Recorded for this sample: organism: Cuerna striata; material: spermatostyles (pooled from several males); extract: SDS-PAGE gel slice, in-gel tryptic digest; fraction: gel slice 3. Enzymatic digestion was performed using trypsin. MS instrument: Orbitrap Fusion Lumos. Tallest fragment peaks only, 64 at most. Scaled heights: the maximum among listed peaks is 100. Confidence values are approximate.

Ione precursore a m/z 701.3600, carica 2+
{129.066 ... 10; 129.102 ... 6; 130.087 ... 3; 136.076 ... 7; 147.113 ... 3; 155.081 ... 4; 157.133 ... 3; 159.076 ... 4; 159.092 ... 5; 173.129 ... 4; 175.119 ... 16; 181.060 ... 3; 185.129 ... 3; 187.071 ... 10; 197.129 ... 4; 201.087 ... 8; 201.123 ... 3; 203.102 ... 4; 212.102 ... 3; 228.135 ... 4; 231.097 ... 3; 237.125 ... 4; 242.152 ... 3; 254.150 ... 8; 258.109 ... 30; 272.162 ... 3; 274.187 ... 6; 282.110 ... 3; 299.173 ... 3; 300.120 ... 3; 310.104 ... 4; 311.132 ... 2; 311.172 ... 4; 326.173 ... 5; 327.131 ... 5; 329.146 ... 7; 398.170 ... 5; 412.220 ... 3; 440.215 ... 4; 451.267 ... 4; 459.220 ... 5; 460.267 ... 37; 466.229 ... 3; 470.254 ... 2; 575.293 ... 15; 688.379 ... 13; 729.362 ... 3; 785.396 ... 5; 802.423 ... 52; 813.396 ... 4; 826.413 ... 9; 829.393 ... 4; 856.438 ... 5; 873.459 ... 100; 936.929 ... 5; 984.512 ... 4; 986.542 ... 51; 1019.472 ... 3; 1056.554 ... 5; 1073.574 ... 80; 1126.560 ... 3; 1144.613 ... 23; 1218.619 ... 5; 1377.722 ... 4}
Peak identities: {"873.46": "y7", "1073.57": "y9", "802.42": "y6", "986.54": "y8", "460.27": "y3", "258.11": "b3", "1144.61": "y10", "175.12": "y1", "575.29": "y4", "688.38": "y5", "187.07": "int GE", "129.07": "b2", "254.15": "int ASL-H2O", "201.09": "int EA", "329.15": "b4", "274.19": "y2", "785.40": "y6-NH3", "398.17": "b5-H2O", "856.44": "y7-NH3", "1056.55": "y9-NH3", "159.09": "W immonium", "159.08": "int AS", "173.13": "int SL-CO", "228.14": "int NL", "185.13": "int LA", "299.17": "int LAN", "272.16": "int ASL", "201.12": "int SL", "157.13": "int LA-CO", "311.13": "b4-H2O"}
Proposed peptides: {"AGEASLANLDWVR": "99%"}
Elemental formula: C61H96N18O20
Theoretical neutral mass: 1400.7048 Da
Measured neutral mass: 1400.705 Da
Peptide ends: one end was not made by the enzyme
Order not fixed by the main ion series: A1-G2